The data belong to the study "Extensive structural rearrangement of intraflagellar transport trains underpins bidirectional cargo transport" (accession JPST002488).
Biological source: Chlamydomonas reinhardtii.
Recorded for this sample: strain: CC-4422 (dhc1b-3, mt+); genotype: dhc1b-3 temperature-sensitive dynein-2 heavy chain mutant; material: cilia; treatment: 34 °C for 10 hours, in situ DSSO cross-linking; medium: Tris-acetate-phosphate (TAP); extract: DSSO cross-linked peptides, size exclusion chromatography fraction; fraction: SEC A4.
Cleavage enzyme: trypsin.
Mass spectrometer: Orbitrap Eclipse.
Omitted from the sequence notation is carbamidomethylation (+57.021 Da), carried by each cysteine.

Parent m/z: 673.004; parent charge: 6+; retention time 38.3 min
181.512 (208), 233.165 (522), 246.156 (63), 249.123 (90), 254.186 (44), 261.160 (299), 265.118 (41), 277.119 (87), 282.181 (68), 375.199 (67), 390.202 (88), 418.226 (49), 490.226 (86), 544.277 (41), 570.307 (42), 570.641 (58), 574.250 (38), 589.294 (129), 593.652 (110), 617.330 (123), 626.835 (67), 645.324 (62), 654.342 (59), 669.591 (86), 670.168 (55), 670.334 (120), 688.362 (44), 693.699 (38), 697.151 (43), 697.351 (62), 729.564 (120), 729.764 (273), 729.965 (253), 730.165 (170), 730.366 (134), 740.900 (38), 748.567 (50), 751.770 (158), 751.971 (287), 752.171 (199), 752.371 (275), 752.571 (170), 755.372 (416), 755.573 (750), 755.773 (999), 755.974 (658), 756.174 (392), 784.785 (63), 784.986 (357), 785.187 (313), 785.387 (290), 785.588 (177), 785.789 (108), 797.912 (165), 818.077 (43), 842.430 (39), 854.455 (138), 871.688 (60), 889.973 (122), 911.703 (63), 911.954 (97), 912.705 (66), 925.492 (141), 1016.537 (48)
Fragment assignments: 233.165 is a2; 246.156 is y2; 261.160 is b2; 375.199 is y3; 390.202 is b3; 418.226 is y11+++; 490.226 is y4; 589.294 is y5; 593.652 is y16+++; 617.330 is y17+++; 626.835 is y11++; 670.168 is precursor-NH3^6; 670.334 is precursor-NH3^6 isotope; 688.362 is y6; 693.699 is y19+++; 797.912 is y14++; 854.455 is y15++; 889.973 is y16++; 925.492 is y17++; 1016.537 is y9
Best match: IFEYDTCVEEKKPDSLTQAALDQVHVAEKVVDEAR - 90%
PTMs: only the fixed ones; Molecular formula: C175H278N46O61S; Calculated mass: 4031.9786 Da; Explained intensity: 24%; Bonds covered: 14 of 34; Protein: Uncharacterized protein (CHLRE_06g278700v5, A0A2K3DPG6); Location: 396-430; Species: Chlamydomonas reinhardtii; Measured neutral mass: 4031.980 Da; Residues whose order the peaks leave open: I1-F2, Y4-L16, T17-Q18, D22-V24, H25-V26, A27-K29, A34-R35